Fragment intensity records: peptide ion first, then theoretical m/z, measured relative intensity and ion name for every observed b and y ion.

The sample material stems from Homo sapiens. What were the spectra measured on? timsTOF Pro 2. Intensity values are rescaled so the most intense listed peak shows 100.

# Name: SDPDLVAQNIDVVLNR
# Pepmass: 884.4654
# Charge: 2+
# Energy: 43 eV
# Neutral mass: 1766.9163
Product m/z	abundance	label
289.162	10	y2
402.246	33	y3
415.146	49	b4
501.314	36	y4
528.230	46	b5
600.383	67	y5
627.298	72	b6
698.336	25	b7
715.410	100	y6
826.394	42	b8
828.494	51	y7
942.537	24	y8
1053.521	54	b10
1070.595	25	y9
1141.632	51	y10
1240.701	38	y11
1366.685	5	b13

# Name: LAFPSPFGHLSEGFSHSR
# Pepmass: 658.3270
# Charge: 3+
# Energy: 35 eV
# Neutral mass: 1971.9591
Product m/z	abundance	label
262.151	25	y2
317.159	11	y5++
332.197	47	b3
399.210	28	y3
477.745	24	b9++
486.242	15	y4
578.778	28	y10++
607.289	27	y11++
613.334	11	b6
633.310	5	y5
680.823	18	y12++
690.332	30	y6
729.350	100	y13++
744.370	11	b14++
772.866	32	y14++
819.374	8	y7
821.392	46	y15++
856.415	19	b16++
894.926	31	y16++
899.931	18	b17++
906.406	53	y8
930.445	22	y17++
954.483	24	b9
1019.490	22	y9
1156.549	17	y10
1213.571	13	y11
1360.639	12	y12
1457.692	5	y13

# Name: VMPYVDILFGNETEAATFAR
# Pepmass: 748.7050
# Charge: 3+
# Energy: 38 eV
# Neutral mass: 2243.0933
Product m/z	abundance	label
393.224	20	y3
491.232	36	b4
494.272	25	y4
565.309	28	y5
590.301	19	b5
636.346	38	y6
657.310	34	y12++
705.328	29	b6
765.389	100	y7
818.412	30	b7
866.437	85	y8
877.441	27	y16++
931.496	41	b8
995.479	28	y9
1007.499	22	y18++
1109.522	4	y10
1166.544	43	y11
1249.629	32	b11
1313.612	4	y12
1426.696	30	y13

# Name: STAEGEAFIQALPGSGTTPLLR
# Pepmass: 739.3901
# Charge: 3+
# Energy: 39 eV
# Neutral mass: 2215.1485
Product m/z	abundance	label
446.188	44	b5
498.340	67	y4
646.268	18	b7
700.435	55	y6
757.457	100	y7
793.336	28	b8
844.489	24	y8
901.510	30	y9
906.420	46	b9
998.563	62	y10

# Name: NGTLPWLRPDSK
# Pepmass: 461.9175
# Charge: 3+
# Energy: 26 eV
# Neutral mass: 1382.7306
Product m/z	abundance	label
234.145	38	y2
446.225	45	y4
451.248	94	y7++
499.775	73	y8++
556.317	100	y9++
602.326	78	y5
635.351	56	y11++
669.336	45	b6
715.410	82	y6
901.489	71	y7
938.521	49	b8
998.542	66	y8

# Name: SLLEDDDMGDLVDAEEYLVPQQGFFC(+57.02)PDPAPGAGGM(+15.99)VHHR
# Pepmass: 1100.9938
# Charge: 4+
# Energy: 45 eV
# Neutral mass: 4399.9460
Product m/z	abundance	label
449.237	49	y3
601.796	100	y12++
673.304	29	b6
707.836	31	y14++
788.331	32	b7
919.371	39	b8
937.442	21	y9
963.430	42	y18++
976.393	20	b9
1034.495	33	y10
1091.420	24	b10
1091.489	51	y20++
1140.015	86	y21++
1189.549	31	y22++
1202.585	35	y12
1204.504	32	b11
1246.092	41	y23++
1303.572	29	b12
1327.623	23	y24++

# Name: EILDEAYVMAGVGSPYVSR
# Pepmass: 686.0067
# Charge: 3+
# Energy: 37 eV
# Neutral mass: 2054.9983
Product m/z	abundance	label
243.134	19	b2
311.171	26	y5++
356.218	27	b3
471.245	15	b4
524.283	28	y4
562.282	20	y11++
600.288	8	b5
621.336	41	y5
671.325	28	b6
693.348	16	y13++
708.367	36	y6
765.389	100	y7
793.388	19	y15++
834.388	18	b7
864.457	68	y8
921.479	66	y9
933.456	12	b8
992.516	20	y10
1064.497	25	b9
1123.556	18	y11
1222.625	13	y12
1585.768	8	y15

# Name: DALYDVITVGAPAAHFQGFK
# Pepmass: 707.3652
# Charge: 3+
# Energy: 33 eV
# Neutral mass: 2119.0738
Product m/z	abundance	label
300.155	45	b3
351.203	40	y3
382.198	13	y6++
463.219	21	b4
479.261	40	y4
501.761	100	y9++
537.280	14	y10++
565.791	43	y11++
578.246	28	b5
615.325	50	y12++
626.330	43	y5
665.849	58	y13++
677.314	87	b6
722.391	91	y14++
763.389	16	y6
771.925	39	y15++
790.398	29	b7
829.438	99	y16++
834.426	33	y7
905.463	31	y8
910.970	85	y17++
913.957	9	b18++
967.512	49	y18++
990.514	30	b9
1002.516	42	y9
1003.031	26	y19++
1073.553	48	y10
1130.574	54	y11
1229.643	29	y12
1330.690	14	y13

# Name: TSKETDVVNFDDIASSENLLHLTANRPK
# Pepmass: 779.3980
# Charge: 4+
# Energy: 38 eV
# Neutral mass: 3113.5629
Product m/z	abundance	label
317.182	27	b3
331.653	28	b6++
381.187	22	b7++
430.722	32	b8++
446.225	12	b4
468.772	41	y8++
487.743	57	b9++
514.310	19	y4
525.314	20	y9++
547.272	34	b5
561.277	31	b10++
585.347	43	y5
618.791	28	b11++
638.878	22	y11++
662.299	53	b6
676.304	25	b12++
686.394	38	y6
703.399	36	y12++
732.846	10	b13++
746.915	55	y13++
761.368	54	b7
790.431	81	y14++
799.478	19	y7
811.881	48	b15++
825.950	73	y15++
855.397	19	b16++
860.436	48	b8
882.492	49	y16++
936.537	44	y8
940.005	28	y17++
974.479	34	b9
976.940	3	b18++
997.519	100	y18++
1049.621	10	y9
1071.053	14	y19++
1121.547	19	b10
1128.074	16	y20++
1162.705	17	y10
1236.574	22	b11
1351.601	26	b12
1405.791	19	y12

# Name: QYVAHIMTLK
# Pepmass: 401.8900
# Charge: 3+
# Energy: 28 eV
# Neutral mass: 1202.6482
Product m/z	abundance	label
260.197	30	y2
361.245	34	y3
371.718	43	y6++
407.236	63	y7++
422.213	45	b7++
456.770	33	y8++
492.285	100	y4
538.302	30	y9++
599.294	28	b5
605.369	59	y5
712.378	19	b6
742.428	21	y6
843.418	23	b7
912.534	31	y8

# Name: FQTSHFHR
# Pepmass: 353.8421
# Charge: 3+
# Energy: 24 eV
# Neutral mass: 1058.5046
Product m/z	abundance	label
298.656	27	y4++
312.178	34	y2
342.172	27	y5++
392.696	23	y6++
456.725	25	y7++
459.246	100	y3
464.214	18	b4
596.305	17	y4
601.273	21	b5
683.337	27	y5
784.385	27	y6
885.400	2	b7

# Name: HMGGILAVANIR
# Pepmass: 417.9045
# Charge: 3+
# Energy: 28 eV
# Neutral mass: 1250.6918
Product m/z	abundance	label
269.107	8	b2
288.203	7	y2
383.150	35	b4
402.246	9	y3
473.283	64	y4
496.234	100	b5
572.352	76	y5
609.318	48	b6
643.389	23	y6
680.355	26	b7
756.473	23	y7